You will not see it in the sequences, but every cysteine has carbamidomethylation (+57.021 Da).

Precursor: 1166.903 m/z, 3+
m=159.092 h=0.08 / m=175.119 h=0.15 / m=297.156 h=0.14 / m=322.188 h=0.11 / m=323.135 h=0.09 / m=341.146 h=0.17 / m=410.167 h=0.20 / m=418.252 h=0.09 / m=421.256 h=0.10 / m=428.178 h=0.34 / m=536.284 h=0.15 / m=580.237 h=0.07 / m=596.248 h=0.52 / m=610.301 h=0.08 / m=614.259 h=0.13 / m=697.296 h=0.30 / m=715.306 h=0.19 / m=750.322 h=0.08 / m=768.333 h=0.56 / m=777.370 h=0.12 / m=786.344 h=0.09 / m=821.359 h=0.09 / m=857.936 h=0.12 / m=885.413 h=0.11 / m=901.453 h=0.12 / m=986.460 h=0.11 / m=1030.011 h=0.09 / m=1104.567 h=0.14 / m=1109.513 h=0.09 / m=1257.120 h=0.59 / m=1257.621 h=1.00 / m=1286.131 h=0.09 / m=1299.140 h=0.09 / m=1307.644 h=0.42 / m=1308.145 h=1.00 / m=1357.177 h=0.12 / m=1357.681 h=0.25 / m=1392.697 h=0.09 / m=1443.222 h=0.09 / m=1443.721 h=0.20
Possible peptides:
- [-17.0265]-QTQSWTAVTPQQTWASPAEVVDLTLDEDSRR (fairly confident, 90%)
Modifications: cyclisation to pyroglutamate on the N-terminus; Elemental formula: C151H232N42O54; Monoisotopic mass: 3497.6699 Da; Observed mass: 3497.687 Da; Residues the ladder does not order: Q1-Q3, P10-T13, W14-A15, P17-V21, L23-D28, S29-R30
Peak identities: 1308.145 -> y23^2 isotope, 1257.621 -> y22^2 isotope, 1257.120 -> y22^2, 768.333 -> b7-18, 596.248 -> b5-18, 1307.644 -> y23^2, 428.178 -> b4, 697.296 -> b6-18, 1357.681 -> y24^2 isotope, 410.167 -> b4-18, 1443.721 -> y26^2 isotope, 715.306 -> b6, 341.146 -> b3, 175.119 -> y1, 1104.567 -> y9, 614.259 -> b5, 901.453 -> y16^2, 1357.177 -> y24^2, 857.936 -> y15^2, 986.460 -> b9, 885.413 -> b8, 1030.011 -> y18^2, 418.252 -> y3, 786.344 -> b7, 1443.222 -> y26^2, 1392.697 -> y25^2, 323.135 -> b3-18, 1299.140 -> y23-17^2, 610.301 -> y10^2, 159.092 -> immonium W

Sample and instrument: Species of origin: Homo sapiens. Recorded for this sample: strain: U2OS; material: cells; method: Q Exactive HF; fraction: F2. The digesting enzyme was trypsin. Fragmentation type: HCD.